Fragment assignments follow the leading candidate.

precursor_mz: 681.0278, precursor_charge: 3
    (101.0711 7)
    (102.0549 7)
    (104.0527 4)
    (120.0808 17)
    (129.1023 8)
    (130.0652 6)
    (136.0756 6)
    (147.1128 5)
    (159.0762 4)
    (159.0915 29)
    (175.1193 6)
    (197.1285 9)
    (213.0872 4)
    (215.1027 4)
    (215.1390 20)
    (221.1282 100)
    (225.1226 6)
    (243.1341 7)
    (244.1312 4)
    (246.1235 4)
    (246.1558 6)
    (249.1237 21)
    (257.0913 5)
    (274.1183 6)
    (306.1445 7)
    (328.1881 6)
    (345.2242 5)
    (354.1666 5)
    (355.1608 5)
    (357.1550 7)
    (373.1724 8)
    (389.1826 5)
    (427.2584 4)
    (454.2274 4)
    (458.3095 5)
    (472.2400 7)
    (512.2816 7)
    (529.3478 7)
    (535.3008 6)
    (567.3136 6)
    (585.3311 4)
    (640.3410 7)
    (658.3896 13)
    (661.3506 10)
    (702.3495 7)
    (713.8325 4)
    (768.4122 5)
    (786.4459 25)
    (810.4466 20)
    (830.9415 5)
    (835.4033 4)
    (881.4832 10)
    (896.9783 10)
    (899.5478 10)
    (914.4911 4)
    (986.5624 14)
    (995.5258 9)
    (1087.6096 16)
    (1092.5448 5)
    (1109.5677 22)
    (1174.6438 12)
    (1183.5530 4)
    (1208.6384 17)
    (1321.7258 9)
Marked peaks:
* 147.1128 = y_1 +K
* 512.2816 = y_4 +HVE
* 640.3410 = y_5 +Q
* 810.4466 = y_7 +GI
* 881.4832 = y_8 +A
* 995.5258 = y_9 +N
* 1109.5677 = y_10 +N
* 1208.6384 = y_11 +V
* 1321.7258 = y_12 +L
* 768.4122 = y_14++ +DV
* 896.9783 = y_17++ +GTV
* 249.1237 = b_2 +TF
* 306.1445 = b_3 +G
* 129.1023 = y_1-H2O
* 1092.5448 = y_10-NH3
* 389.1826 = b_4-H2O
* 702.3495 = b_7-H2O
* 914.4911 = b_9-H2O
* 221.1282 = a_2
* 159.0762 = int GT
* 215.1027 = int VD
* 328.1881 = int DVL
* 373.1724 = int GTVD
* 427.2584 = int VDVL
* 101.0711 = Q immonium
* 102.0549 = E immonium
* 120.0808 = F immonium
Proposed peptides: {"TFGTVDVLVNNAGIQHVEK": "99%"}
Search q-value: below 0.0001
Protein: D-beta-hydroxybutyrate dehydrogenase (bdhA1, Q1MDC0)
Looks chimeric with: WSTSLQEALVAR/2 at m/z 680.86, with y_1 175.1193, y_2 246.1558, b_2 274.1183, y_3 345.2242, y_4 458.3095, y_5 529.3478, y_6 658.3896, y_7 786.4459, y_9 986.5624, y_10 1087.6096, y_11 1174.6438

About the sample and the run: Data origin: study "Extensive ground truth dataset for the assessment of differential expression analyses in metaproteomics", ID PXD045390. Digestion of the proteins employed trypsin. Peptides were fragmented with HCD and the spectra were recorded on Orbitrap Exploris 480.